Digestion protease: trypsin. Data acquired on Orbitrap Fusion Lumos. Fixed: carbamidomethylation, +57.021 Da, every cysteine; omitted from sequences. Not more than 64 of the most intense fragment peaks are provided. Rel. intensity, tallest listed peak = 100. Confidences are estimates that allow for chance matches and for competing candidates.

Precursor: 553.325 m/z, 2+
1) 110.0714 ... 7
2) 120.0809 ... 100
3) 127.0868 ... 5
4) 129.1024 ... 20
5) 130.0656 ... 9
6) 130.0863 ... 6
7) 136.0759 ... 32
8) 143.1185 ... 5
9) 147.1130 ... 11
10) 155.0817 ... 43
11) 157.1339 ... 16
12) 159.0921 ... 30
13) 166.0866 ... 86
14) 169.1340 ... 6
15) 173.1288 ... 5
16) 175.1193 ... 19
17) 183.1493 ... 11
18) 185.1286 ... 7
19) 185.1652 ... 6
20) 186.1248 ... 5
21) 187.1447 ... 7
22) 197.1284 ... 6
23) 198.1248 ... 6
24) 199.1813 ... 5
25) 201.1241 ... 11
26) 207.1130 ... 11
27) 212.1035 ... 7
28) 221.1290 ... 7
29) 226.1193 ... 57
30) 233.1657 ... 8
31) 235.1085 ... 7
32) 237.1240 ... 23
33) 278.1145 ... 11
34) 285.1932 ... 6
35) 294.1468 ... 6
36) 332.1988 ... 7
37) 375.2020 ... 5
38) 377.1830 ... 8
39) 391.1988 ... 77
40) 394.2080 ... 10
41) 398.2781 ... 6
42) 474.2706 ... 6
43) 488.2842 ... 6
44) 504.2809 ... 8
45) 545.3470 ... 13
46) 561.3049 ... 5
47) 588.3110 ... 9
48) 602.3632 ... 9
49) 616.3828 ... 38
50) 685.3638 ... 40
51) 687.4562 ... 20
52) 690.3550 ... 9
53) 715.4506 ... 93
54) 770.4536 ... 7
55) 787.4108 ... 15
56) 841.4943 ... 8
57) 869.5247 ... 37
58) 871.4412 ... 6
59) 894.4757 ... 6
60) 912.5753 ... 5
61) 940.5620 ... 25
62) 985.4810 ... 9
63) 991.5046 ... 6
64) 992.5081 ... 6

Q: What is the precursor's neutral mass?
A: 1104.635 Da, found by subtracting 1.00728 from the m/z and multiplying the difference by 2.

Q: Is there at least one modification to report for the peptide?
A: Negative.

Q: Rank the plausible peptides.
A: {"KGVLFAVPGAF": "very strong"}

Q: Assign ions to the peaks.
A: 120.0809 is imm F, 715.4506 is b7, 166.0866 is y1, 391.1988 is y4, 226.1193 is PGA internal, 155.0817 is PG internal, 616.3828 is b6, 869.5247 is b9, 940.5620 is b10, 237.1240 is y2, 687.4562 is a7, 545.3470 is b5, 332.1988 is LFA internal, 294.1468 is y3, 197.1284 is VP internal, 169.1340 is VP-CO internal, 398.2781 is b4, 285.1932 is b3, 912.5753 is a10, 186.1248 is b2, 561.3049 is y6, 127.0868 is PG-CO internal

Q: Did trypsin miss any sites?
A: 1 missed: after K1.

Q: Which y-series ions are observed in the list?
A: y1, y2, y3, y4 and y6.